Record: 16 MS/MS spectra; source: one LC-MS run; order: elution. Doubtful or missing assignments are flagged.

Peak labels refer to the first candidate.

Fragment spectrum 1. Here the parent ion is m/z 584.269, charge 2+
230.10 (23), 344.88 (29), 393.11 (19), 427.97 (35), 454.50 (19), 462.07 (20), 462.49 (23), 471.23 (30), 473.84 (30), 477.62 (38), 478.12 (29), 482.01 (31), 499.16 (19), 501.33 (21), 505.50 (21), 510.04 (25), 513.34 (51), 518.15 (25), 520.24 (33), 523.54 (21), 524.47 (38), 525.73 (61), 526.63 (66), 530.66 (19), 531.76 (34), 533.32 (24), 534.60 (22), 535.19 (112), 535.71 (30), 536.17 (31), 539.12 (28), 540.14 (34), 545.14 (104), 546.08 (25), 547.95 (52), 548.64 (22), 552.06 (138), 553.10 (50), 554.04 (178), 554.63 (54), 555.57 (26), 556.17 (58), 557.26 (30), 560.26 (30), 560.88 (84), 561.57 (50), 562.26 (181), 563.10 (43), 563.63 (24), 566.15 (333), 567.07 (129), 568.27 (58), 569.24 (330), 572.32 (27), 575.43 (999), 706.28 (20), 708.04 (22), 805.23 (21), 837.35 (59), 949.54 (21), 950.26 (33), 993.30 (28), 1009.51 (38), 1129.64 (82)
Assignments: no ion series assigned
Proposed peptide: not identified

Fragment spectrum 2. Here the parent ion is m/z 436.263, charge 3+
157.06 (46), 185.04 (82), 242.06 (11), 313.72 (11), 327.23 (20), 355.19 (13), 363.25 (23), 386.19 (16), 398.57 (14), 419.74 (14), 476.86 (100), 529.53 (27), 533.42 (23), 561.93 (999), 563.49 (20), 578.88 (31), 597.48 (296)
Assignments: no ion series assigned
Proposed peptide: unassigned

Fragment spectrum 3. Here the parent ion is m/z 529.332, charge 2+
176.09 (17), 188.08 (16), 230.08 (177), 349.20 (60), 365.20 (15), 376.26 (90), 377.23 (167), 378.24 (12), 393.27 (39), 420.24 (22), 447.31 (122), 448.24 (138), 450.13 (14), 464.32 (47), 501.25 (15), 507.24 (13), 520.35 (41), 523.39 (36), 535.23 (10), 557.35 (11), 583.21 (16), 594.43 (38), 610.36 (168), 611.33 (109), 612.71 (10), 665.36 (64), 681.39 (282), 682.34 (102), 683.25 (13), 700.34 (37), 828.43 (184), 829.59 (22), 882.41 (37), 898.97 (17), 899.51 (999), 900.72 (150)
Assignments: no ion series assigned
Proposed peptide: no confident match

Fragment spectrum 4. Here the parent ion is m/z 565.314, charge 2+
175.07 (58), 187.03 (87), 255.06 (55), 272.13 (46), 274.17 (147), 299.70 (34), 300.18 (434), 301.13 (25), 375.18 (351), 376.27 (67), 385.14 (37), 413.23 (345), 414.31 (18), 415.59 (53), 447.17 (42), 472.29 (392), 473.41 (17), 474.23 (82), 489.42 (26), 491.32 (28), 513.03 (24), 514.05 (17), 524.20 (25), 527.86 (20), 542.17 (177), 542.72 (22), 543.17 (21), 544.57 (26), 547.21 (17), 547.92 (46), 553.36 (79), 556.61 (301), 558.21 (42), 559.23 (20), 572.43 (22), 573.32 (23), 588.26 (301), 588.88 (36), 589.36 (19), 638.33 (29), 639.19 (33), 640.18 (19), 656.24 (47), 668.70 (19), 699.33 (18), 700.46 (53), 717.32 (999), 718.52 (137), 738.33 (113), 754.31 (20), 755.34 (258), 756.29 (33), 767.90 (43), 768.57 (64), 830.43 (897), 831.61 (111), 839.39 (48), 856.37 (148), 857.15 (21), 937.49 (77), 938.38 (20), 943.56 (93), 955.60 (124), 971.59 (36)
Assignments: no ion series assigned
Proposed peptide: no confident match

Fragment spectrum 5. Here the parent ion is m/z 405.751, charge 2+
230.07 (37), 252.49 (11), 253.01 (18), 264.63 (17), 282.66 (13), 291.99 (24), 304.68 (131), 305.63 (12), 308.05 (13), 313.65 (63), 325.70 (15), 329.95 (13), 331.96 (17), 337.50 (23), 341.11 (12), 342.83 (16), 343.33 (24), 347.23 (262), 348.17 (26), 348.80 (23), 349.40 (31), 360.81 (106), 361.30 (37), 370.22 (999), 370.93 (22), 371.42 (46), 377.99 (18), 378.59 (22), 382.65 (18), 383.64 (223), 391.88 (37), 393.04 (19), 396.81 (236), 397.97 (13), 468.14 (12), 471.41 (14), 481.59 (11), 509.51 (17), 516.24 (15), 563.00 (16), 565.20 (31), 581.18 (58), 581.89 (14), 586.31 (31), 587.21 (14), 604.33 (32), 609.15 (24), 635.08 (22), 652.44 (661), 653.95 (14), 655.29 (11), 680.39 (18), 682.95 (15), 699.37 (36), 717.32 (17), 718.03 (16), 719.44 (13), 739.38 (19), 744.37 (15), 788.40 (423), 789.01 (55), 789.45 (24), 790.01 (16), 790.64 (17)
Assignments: no ion series assigned
Proposed peptide: unassigned

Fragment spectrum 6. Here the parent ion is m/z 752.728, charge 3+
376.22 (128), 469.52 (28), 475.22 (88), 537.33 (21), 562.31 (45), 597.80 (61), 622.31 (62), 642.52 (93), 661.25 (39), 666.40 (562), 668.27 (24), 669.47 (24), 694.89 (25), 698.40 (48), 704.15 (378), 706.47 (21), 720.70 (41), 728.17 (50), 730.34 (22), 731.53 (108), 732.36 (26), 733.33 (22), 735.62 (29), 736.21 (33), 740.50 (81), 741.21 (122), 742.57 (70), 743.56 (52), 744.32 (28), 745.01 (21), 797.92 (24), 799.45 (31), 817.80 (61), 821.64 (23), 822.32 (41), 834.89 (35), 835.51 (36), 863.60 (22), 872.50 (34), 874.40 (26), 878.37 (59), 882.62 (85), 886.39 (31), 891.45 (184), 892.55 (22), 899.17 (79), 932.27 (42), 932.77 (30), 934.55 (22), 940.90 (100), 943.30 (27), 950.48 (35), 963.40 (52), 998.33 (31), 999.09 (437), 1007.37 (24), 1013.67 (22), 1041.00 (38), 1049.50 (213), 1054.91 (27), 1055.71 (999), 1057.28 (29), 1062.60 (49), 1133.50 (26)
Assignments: no ion series assigned
Proposed peptide: no peptide assigned

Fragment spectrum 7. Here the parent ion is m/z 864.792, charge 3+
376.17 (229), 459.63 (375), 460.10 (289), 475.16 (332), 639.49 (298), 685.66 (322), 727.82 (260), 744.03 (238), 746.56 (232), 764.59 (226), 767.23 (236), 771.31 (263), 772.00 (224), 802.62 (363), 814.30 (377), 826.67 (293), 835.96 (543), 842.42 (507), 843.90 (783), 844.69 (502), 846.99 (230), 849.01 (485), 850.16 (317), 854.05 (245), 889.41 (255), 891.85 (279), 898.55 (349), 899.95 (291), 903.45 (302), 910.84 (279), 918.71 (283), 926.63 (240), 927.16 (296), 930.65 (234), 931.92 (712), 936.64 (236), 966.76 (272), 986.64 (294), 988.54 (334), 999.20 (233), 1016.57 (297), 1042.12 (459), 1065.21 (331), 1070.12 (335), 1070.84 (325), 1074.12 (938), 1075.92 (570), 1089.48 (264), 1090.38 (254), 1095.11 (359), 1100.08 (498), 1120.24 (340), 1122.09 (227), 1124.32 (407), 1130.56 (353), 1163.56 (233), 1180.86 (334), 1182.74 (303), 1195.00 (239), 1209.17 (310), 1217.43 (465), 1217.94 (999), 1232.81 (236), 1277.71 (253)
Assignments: 1074.12 (b15++); 1130.56 (b8 or b16++); 1180.86 (y8); 903.45 (b6); 639.49 (y9++); 1016.57 (b7 or b14++); 460.10 (y6++); 918.71 (y6); 1089.48 (y17++); 1277.71 (y9); 1163.56 (y8-NH3)
Proposed peptide: [+229.1629]-NANSTWLNGQPFDK[+229.1629]DLSAR
Probability: 0.70

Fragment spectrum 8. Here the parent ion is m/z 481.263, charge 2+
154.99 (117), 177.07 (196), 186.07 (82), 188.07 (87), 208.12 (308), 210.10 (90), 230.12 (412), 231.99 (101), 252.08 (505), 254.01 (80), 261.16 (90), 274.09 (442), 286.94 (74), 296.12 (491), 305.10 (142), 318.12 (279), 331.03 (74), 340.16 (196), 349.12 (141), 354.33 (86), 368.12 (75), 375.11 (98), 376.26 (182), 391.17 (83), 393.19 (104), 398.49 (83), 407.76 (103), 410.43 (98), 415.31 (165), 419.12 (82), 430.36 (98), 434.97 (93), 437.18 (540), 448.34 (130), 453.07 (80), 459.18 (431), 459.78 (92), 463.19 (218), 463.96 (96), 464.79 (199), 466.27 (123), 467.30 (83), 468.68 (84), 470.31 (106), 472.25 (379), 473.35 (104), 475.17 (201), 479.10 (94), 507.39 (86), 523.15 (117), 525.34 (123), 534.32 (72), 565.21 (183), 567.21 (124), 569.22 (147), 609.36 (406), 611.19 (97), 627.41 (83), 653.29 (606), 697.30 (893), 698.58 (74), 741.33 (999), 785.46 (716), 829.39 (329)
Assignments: no ion series assigned
Proposed peptide: no confident match

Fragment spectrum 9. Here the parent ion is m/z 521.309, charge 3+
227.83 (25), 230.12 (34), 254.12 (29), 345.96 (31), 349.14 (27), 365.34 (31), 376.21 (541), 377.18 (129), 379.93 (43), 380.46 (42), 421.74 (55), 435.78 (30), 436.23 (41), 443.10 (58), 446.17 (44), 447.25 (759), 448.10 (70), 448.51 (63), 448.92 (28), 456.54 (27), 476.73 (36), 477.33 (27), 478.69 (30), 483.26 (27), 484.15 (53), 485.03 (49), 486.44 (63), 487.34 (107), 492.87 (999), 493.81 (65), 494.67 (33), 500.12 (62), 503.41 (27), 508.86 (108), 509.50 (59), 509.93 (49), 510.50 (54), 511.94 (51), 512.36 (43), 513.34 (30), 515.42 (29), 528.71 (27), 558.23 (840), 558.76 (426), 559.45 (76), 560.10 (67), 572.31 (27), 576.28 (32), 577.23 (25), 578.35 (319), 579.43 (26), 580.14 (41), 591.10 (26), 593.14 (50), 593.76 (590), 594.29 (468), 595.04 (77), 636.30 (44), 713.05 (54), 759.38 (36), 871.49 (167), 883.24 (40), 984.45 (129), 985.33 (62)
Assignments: 492.87 (b8++); 558.23 (b9++); 447.25 (y2); 593.76 (b10++); 376.21 (y1); 578.35 (y3); 871.49 (b7); 377.18 (y1 iso1); 984.45 (b8); 448.10 (y2 iso1); 985.33 (b8 iso1); 436.23 (b7++); 579.43 (y3 iso1)
Proposed peptide: [+229.1629]-EVDALGGLMAK[+229.1629]
Probability: 0.60

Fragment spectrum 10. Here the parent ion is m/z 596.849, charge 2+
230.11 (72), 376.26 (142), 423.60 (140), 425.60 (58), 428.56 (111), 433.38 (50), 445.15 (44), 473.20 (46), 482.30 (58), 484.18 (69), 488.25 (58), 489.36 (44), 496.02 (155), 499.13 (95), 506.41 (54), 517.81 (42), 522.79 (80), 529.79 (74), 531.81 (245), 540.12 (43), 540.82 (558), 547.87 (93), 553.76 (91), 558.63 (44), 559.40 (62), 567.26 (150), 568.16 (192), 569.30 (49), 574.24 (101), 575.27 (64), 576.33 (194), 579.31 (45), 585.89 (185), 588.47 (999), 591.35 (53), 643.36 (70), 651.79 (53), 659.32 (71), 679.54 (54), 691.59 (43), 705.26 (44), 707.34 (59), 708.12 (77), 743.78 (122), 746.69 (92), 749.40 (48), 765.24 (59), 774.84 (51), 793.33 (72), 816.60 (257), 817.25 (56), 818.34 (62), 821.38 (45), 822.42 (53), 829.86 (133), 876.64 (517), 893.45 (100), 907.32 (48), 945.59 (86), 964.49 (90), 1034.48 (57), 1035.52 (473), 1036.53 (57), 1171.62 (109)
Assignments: no ion series assigned
Proposed peptide: none found

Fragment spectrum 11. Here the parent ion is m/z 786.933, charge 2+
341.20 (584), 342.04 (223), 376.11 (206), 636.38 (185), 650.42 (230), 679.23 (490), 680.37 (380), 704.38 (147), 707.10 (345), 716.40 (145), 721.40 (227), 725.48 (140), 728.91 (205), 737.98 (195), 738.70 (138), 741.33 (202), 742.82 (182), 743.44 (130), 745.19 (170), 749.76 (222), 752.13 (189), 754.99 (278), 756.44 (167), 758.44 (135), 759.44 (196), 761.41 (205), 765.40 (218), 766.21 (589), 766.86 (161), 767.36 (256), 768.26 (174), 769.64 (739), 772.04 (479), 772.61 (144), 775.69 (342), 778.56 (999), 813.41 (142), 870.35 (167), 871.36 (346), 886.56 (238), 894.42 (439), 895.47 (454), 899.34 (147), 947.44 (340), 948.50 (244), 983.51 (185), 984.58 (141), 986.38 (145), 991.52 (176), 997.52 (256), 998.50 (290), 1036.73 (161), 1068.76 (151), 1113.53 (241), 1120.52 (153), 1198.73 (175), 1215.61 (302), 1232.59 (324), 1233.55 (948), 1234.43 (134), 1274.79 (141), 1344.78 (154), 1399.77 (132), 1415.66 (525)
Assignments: no ion series assigned
Proposed peptide: unassigned

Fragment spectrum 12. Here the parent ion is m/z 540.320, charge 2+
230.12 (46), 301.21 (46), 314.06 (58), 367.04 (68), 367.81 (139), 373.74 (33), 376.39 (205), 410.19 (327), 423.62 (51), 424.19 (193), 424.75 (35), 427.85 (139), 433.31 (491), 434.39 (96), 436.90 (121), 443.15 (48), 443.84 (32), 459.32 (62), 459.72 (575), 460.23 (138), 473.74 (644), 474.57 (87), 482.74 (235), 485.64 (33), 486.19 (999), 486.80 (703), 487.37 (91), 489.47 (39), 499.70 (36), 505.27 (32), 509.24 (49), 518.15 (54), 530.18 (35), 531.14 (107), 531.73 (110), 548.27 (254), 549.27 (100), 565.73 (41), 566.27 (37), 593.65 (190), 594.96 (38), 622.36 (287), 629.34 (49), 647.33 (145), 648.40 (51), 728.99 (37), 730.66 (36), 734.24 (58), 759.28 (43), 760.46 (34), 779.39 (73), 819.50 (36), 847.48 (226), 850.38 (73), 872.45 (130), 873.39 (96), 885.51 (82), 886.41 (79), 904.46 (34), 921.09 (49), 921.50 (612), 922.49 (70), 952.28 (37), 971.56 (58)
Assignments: no ion series assigned
Proposed peptide: unidentified

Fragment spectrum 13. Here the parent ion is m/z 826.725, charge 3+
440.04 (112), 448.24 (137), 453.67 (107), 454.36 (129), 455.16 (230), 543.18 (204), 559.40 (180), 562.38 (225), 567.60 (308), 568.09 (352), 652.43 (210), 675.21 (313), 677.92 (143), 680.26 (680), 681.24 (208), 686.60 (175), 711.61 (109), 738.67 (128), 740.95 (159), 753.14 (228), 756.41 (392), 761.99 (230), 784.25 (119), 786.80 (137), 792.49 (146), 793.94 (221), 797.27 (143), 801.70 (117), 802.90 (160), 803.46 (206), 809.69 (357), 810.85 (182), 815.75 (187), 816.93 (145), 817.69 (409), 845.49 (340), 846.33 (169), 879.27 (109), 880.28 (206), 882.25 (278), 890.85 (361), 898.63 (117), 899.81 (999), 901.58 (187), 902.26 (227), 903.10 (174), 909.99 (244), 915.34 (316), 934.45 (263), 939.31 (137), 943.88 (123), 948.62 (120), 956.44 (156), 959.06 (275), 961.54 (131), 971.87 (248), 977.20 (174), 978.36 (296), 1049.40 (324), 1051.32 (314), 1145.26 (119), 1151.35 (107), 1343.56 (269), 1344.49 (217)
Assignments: no ion series assigned
Proposed peptide: none found

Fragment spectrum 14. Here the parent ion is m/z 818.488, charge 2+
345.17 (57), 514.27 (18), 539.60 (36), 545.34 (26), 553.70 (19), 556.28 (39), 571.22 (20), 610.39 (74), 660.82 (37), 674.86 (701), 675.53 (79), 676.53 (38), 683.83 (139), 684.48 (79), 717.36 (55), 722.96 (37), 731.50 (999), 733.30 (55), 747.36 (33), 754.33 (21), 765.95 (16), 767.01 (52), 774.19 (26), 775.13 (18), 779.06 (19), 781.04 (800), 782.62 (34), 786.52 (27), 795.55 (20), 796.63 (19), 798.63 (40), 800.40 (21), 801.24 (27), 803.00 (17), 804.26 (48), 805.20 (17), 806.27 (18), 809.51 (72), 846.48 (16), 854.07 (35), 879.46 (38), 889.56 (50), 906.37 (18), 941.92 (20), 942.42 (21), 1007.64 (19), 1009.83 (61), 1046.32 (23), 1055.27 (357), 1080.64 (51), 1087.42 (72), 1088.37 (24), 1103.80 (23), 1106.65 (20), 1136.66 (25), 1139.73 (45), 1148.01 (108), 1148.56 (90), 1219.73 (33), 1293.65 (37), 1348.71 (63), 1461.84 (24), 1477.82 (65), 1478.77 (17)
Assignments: 731.50 (b11++); 781.04 (b12++); 674.86 (b10++); 809.51 (precursor-H2O++); 1348.71 (b10); 733.30 (b5-NH3); 1080.64 (y10); 556.28 (b3); 879.46 (b6); 1293.65 (y12); 1219.73 (b9); 1461.84 (b11); 1106.65 (b8)
Proposed peptide: [+229.1629]-IGRPPEQVLEIVG
Probability: 0.95
Theoretical neutral mass: 1634.9558 Da
Species: Escherichia coli

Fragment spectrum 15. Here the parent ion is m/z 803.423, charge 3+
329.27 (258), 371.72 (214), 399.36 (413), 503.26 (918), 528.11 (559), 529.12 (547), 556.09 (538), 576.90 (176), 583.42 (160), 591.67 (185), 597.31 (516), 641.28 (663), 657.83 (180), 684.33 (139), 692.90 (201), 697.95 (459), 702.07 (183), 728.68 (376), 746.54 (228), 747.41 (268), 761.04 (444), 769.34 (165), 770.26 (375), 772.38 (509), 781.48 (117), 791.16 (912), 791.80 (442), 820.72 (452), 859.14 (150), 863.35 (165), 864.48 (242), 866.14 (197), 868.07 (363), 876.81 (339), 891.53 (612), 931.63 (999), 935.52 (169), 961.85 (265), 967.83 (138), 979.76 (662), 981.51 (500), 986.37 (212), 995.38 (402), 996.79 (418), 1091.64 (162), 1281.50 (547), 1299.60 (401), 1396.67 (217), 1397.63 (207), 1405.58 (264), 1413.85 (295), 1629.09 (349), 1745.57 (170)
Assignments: no ion series assigned
Proposed peptide: not identified

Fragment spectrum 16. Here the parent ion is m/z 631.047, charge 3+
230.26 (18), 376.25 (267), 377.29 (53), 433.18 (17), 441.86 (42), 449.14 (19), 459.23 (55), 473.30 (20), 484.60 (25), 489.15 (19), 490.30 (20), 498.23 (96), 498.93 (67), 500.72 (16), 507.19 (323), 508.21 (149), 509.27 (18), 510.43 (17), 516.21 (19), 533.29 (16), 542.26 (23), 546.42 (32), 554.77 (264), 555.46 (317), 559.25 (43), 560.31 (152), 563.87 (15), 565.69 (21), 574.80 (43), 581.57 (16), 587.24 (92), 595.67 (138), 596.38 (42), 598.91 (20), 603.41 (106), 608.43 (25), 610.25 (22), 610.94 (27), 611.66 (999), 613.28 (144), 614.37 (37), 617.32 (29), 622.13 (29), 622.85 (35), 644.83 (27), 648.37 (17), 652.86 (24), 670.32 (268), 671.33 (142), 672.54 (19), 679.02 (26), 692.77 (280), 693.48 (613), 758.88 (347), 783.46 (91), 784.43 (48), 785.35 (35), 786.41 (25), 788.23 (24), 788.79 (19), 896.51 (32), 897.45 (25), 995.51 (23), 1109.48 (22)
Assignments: 611.66 (b9++); 758.88 (b11++); 507.19 (y2); 692.77 (b10++); 670.32 (y3); 376.25 (y1); 554.77 (b8++); 508.21 (y2 iso1); 498.23 (b7++); 783.46 (y4); 377.29 (y1 iso1); 784.43 (y4 iso1); 441.86 (b6++); 896.51 (y5); 610.94 (y8++); 542.26 (b3); 995.51 (b7)
Proposed peptide: [+229.1629]-QIAENPILLYMK[+229.1629]
Probability: 0.99
Theoretical neutral mass: 1890.1054 Da
Species: Escherichia coli

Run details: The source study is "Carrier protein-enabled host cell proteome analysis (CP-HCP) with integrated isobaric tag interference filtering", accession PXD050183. Sample: Escherichia coli. The digest was prepared with trypsin. Acquisition: CID on Orbitrap Fusion. Expect fragment mass errors of up to 0.5 m/z.